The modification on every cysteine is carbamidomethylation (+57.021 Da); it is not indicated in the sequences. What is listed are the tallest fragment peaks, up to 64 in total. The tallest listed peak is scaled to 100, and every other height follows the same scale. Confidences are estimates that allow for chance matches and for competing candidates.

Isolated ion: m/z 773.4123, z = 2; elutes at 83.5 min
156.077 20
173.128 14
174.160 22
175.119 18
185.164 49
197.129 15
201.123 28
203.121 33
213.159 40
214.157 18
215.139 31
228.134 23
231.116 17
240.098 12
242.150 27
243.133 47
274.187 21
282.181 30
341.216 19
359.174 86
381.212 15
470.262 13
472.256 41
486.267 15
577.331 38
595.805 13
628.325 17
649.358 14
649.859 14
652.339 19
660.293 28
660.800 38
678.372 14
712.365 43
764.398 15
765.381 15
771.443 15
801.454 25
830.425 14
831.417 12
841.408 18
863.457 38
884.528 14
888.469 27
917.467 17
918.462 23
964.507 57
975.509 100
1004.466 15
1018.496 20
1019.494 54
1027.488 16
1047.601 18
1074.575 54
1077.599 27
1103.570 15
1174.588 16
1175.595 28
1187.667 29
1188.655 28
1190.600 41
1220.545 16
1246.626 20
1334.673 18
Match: MVQLVSSGVENALAK
Estimated probability: 90%
Runners-up: none
Formula: C66H116N18O22S
Backbone bonds with an ion: 6 of 14
Protein: Perilipin (Plin2, G3IKA3)
Protein positions: 168-182
Taxon: Cricetulus griseus
Fragment ions:
201.12 → y2-NH3
203.12 → a2
231.12 → b2
341.22 → int(VQL)
359.17 → b3
472.26 → b4
628.33 → y6-NH3
649.36 → y13-H2O^2
649.86 → y13-NH3^2
801.45 → y8
888.47 → y9
975.51 → y10
1074.58 → y11
1187.67 → y12
Probable co-eluting peptide: VLEQLTGQTPVFSK (2+), giving b2 213.16, y3 381.21, b4 470.26, y5 577.33, y8 863.46, y9 964.51, y10 1077.60

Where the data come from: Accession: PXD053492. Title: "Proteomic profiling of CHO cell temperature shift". The sample derives from Cricetulus griseus. Sample conditions: strain: CHO-K1 (monoclonal antibody producing); material: cells; medium: SFM-II; treatment: temperature shift to 31 °C. The protease here was trypsin. Spectra were acquired by HCD fragmentation; the instrument was Orbitrap Eclipse.